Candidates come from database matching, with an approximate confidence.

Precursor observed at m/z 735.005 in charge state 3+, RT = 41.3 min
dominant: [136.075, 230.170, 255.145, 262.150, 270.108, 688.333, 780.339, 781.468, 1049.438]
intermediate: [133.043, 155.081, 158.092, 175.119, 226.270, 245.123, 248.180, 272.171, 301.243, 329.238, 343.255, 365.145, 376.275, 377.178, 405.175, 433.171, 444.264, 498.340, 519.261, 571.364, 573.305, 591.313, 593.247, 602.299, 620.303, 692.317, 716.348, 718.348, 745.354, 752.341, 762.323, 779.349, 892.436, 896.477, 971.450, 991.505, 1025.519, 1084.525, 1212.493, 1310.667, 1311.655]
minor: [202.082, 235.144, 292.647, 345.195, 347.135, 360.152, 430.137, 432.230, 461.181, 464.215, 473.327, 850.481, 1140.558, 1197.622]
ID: [+229.1629]-DSSTC[+57.0215]PGDYVLSVSEN[+0.9840]SR [near certain, 99%]
PTMs: a TMT 6/10/11-plex tag on the N-terminus, carbamidomethylation on C5 and deamidation on N16 | Backbone bonds with an ion: 14 of 17 | Neutral mass: 2201.993 Da | Stretches of unproven order: P6-D8, S14-E15
Peak annotations:
| m/z | ion |
|---|---|
| 133.04 | imm. C(cam) |
| 136.08 | imm. Y |
| 155.08 | int. PG |
| 158.09 | y1-NH3 |
| 175.12 | y1 |
| 230.17 | tag ion |
| 245.12 | y2-NH3 |
| 262.15 | y2 |
| 270.11 | int. PGD |
| 345.20 | b1 |
| 360.15 | y3-NH3 |
| 377.18 | y3 |
| 430.14 | int. C[+57.0215]PGD |
| 432.23 | b2 |
| 433.17 | int. PGDY |
| 519.26 | b3 |
| 593.25 | y5 |
| 602.30 | b4-H2O |
| 620.30 | b4 |
| 692.32 | y6 |
| 752.34 | a5 |
| 762.32 | b5-H2O |
| 779.35 | y7 |
| 780.34 | b5 |
| 892.44 | y8 |
| 991.51 | y9 |
| 1049.44 | b8 |
| 1212.49 | b9 |

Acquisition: Source organism: Homo sapiens. Recorded for this sample: strain: SaOS-2; material: osteosarcoma cells; tmt mix: MST4 overexpression and empty vector control, three replicates each. Digest: trypsin. The mass spectrometer used was Orbitrap Fusion, with HCD as the fragmentation method.